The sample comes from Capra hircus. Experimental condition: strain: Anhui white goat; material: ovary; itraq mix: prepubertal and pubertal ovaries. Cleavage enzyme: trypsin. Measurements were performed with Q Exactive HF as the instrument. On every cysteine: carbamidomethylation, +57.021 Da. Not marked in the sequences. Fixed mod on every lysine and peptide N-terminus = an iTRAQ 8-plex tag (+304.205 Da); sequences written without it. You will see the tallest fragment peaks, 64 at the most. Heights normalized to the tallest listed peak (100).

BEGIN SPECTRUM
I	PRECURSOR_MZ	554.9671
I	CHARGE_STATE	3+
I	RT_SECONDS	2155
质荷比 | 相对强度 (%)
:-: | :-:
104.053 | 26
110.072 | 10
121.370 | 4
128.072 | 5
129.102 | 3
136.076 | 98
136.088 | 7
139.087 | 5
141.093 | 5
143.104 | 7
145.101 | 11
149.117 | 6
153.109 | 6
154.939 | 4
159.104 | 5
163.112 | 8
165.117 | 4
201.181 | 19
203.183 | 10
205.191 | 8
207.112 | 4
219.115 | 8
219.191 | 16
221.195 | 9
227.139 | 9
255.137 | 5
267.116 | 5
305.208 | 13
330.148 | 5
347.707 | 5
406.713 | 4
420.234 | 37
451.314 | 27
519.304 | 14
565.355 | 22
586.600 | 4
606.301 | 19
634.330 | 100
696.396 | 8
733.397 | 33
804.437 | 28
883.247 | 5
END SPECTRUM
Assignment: DVDVAYMNK [0.99]
Precursor mass error: -6.8 ppm
Share of listed intensity explained: 64%
Bond coverage: 8 of 8
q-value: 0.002
Residues the ladder does not order: none
Fragment annotation: 634.33 b3, 136.08 Imm-Y, 420.23 b1, 733.40 b4, 804.44 b5, 451.31 y1, 104.05 Imm-M, 565.36 y2, 519.30 b2, 305.21 cleaved tag, 696.40 y3